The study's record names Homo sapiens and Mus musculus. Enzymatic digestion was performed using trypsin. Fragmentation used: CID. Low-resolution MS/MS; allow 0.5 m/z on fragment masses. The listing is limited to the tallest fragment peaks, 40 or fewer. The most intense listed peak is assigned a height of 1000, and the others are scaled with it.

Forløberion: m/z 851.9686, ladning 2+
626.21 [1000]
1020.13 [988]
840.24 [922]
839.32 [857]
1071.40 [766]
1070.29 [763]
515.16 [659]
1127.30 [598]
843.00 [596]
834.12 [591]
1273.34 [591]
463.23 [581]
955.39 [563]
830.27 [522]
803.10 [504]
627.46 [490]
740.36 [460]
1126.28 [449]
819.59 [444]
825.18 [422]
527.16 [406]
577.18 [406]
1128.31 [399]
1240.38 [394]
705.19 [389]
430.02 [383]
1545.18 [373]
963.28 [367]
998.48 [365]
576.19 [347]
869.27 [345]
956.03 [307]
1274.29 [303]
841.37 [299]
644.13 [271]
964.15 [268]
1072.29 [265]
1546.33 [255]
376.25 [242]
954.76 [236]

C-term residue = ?
K, that is, lysine.

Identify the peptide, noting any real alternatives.
[TMT6plex]-SIFYEEEISK[TMT6plex] (85%); [TMT6plex]-SIFYEEELSK[TMT6plex] (15%)
I/L variants: identical fragment masses.

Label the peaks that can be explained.
y1: 376.25
b2: 430.02
y2: 463.23
y3: 576.19
b3: 577.18
y4: 705.19
b4: 740.36
y5: 834.12
precursor-H2O++: 843.00
b5: 869.27
y6: 963.28
y6 isotope: 964.15
b6: 998.48
y7: 1126.28
b7: 1127.30
b7 isotope: 1128.31
b8: 1240.38
y8: 1273.34
y8 isotope: 1274.29